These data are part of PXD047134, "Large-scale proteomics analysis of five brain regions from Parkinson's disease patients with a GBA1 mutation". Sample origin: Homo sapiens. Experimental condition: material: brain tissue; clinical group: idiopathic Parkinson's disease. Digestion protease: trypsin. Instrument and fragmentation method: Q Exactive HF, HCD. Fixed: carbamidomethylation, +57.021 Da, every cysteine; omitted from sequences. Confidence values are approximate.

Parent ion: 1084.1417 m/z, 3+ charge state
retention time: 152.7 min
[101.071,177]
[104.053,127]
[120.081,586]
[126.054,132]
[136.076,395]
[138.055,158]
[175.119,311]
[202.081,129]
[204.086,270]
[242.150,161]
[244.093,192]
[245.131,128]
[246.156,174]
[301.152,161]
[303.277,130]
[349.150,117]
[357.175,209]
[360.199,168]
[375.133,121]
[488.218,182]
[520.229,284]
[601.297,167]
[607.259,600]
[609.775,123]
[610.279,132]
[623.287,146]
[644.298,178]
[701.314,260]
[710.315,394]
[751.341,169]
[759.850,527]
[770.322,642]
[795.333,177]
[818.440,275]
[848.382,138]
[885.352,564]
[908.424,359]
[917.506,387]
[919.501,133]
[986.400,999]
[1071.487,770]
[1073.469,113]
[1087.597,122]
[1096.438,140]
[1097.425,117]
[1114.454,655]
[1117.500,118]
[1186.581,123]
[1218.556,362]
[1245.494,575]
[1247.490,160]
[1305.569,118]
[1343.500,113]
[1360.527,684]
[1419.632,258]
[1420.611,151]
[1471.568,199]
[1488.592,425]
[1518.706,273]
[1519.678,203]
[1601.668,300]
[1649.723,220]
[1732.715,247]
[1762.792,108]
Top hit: VSQGHNGDLYFSNVMLQDMQTDYSCNAR (secure)
Monoisotopic mass: 3249.3914 Da; Bond coverage: 21 of 27; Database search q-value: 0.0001; Precursor neutral mass: 3249.403 Da; Residues the ladder does not order: V1-N6, G7-D8
Fragment assignments: 175.119 = y1 +R, 246.156 = y2 +A, 360.199 = y3 +N, 520.229 = y4 +C, 607.259 = y5 +S, 770.322 = y6 +Y, 885.352 = y7 +D, 986.400 = y8 +T, 1114.454 = y9 +Q, 1245.494 = y10 +M, 1360.527 = y11 +D, 1488.592 = y12 +Q, 1601.668 = y13 +L, 1732.715 = y14 +M, 623.287 = b6, 795.333 = b8 +GD, 908.424 = b9 +L, 1071.487 = b10 +Y, 1218.556 = b11 +F, 609.775 = b11^2, 1305.569 = b12 +S, 1419.632 = b13 +N, 710.315 = b13^2, 1518.706 = b14 +V, 759.850 = b14^2, 1649.723 = b15 +M, 1762.792 = b16 +L, 1096.438 = y9-H2O, 1097.425 = y9-NH3, 1343.500 = y11-NH3, 1471.568 = y12-NH3, 644.298 = b12-H2O^2, 701.314 = b13-H2O^2, 751.341 = b14-NH3^2, 202.081 = SN internal, 242.150 = LQ internal, 244.093 = QD internal, 245.131 = ML internal, 301.152 = SNV internal, 349.150 = FSN internal, 357.175 = LQD internal, 375.133 = QDM internal, 488.218 = MLQD internal, 101.071 = immonium Q, 104.053 = immonium M, 120.081 = immonium F, 136.076 = immonium Y, 610.279 = b11^2 isotope